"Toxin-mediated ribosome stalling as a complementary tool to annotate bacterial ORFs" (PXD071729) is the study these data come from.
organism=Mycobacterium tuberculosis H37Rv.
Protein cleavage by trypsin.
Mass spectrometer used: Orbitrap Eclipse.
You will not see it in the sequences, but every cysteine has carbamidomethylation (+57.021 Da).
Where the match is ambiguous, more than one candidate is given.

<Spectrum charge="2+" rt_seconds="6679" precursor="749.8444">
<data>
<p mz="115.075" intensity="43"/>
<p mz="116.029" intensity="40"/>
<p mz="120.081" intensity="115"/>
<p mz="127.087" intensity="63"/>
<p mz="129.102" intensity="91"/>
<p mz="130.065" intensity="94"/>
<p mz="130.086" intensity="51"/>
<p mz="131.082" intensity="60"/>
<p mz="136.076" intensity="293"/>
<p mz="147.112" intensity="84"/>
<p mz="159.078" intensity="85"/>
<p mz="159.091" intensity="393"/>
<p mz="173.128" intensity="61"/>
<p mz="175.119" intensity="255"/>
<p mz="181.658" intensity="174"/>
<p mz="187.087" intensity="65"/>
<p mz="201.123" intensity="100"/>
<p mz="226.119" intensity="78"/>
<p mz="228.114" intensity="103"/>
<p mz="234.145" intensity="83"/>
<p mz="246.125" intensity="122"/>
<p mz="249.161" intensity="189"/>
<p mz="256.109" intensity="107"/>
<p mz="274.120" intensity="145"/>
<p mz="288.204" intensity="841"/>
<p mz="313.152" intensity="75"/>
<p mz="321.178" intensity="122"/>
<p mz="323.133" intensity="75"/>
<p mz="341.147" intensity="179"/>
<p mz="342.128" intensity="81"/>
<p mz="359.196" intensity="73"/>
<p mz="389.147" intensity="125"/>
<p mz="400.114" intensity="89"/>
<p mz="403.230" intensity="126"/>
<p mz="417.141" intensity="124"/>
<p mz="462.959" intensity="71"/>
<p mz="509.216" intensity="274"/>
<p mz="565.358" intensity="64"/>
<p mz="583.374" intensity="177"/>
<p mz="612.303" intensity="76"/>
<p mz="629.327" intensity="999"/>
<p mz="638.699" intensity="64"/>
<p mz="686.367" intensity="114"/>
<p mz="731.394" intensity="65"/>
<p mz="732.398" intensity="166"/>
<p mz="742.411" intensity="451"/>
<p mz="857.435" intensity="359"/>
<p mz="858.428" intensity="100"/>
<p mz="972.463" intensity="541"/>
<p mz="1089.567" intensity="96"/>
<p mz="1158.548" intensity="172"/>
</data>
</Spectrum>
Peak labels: 131.082 internal AS-CO | 159.078 internal AS | 159.091 imm W | 175.119 y1 | 226.119 a3 | 246.125 internal SW-CO | 256.109 internal SW-H2O | 274.120 internal SW | 288.204 y2 | 313.152 a4 | 323.133 b4-H2O | 341.147 b4 | 342.128 internal PED | 389.147 internal SWD | 403.230 y3 | 417.141 internal WDD | 509.216 b5-H2O | 612.303 y5-NH3 | 629.327 y5 | 742.411 y6 | 857.435 y7 | 972.463 y8 | 1158.548 y9
Top hit: [Gln->pyro-Glu]-QAASWDDLPEDIR
Reliability: secure
Modifications: cyclisation to pyroglutamate on the N-terminus
Formula: C65H95N17O24
Monoisotopic mass: 1497.6736 Da
Mass error: +0.4 ppm
Matched intensity: 67%
Cleavages seen: 8 of 12
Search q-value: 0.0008
Source protein: Iron-sulfur cluster assembly SufBD family protein Rv1461 (Rv1461, P9WFP7)
Position in protein: 109-121
Measured neutral mass: 1497.674 Da